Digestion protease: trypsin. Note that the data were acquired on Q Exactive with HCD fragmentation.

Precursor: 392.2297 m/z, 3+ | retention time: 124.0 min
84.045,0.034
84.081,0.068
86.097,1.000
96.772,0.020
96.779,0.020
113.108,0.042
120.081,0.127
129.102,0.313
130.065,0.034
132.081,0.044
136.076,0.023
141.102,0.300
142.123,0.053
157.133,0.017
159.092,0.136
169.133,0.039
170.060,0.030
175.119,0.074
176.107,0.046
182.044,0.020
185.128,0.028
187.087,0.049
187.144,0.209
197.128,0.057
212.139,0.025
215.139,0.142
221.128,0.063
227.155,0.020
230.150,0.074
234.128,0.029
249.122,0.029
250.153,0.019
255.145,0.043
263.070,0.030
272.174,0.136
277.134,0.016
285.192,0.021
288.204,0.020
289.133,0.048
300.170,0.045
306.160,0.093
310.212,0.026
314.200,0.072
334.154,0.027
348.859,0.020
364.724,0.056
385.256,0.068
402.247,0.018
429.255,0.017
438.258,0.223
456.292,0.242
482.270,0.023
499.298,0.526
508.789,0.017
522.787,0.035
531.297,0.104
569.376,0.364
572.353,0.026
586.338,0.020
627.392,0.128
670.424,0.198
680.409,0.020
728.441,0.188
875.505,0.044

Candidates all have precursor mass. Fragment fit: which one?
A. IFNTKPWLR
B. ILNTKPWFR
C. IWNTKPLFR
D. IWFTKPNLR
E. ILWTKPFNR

D fits best. The b and y ions that match come to 3 for A, 2 for B, 5 for C, 13 for D and 2 for E.

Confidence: confident, 99%
Peak labels:
  175.119 y1+
  288.204 y2+
  402.247 y3+
  499.298 y4+
  250.153 y4++
  627.392 y5+
  314.200 y5++
  728.441 y6+
  364.724 y6++
  875.505 y7+
  438.258 y7++
  531.297 y8++
  300.170 b2+
  482.270 y4-NH3+
  429.255 y7-H2O++
  522.787 y8-NH3++
  272.174 a2+
  212.139 internal-TK-H2O
  221.128 internal-FT-CO
  230.150 internal-TK
  249.122 internal-FT
  306.160 internal-WF-CO
  334.154 internal-WF
  84.081 immonium K-NH3
  86.097 immonium L/I
  120.081 immonium F
  159.092 immonium W